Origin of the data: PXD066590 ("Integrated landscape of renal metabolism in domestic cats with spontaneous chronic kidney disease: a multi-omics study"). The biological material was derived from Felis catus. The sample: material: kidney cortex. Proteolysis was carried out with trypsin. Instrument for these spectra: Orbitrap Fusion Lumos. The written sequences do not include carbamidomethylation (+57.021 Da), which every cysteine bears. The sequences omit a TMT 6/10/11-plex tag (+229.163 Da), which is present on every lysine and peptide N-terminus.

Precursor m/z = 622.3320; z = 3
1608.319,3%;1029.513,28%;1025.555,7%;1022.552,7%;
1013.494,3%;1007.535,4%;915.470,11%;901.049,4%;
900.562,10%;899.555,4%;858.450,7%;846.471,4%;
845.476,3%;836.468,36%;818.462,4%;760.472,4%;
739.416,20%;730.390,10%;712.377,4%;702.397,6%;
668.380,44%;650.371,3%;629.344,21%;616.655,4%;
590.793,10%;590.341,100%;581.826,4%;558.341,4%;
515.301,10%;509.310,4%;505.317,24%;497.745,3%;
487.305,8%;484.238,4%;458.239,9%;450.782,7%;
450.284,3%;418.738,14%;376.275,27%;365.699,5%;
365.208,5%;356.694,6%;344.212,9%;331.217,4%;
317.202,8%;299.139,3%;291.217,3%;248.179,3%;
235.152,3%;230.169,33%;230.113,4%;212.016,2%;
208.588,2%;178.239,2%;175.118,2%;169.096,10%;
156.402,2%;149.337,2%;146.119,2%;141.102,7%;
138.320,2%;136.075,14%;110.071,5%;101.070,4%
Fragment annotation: 101.070 [imm Q], 136.075 [imm Y], 141.102 [internal PA-CO], 169.096 [internal PA], 230.113 [internal TQ], 230.169 [cleaved tag], 317.202 [b1], 376.275 [y1], 418.738 [y5++], 487.305 [a3], 505.317 [y2], 515.301 [b3], 616.655 [parent-NH3+++], 629.344 [b4], 650.371 [y3-H2O], 668.380 [y3], 702.397 [a5], 712.377 [b5-H2O], 730.390 [b5], 739.416 [y4], 818.462 [y5-H2O], 836.468 [y5], 858.450 [b6], 915.470 [b7], 1007.535 [y7], 1029.513 [b8]
Candidates:
1. SPTNTQGNPAYEK (near certain, 99%)
Modifications: only the fixed ones | Calculated mass: 1863.9732 Da | Backbone bonds with an ion: 11 of 12 | Organism: Felis catus | Precursor neutral mass: 1863.974 Da | Residues the ladder does not order: P2-T3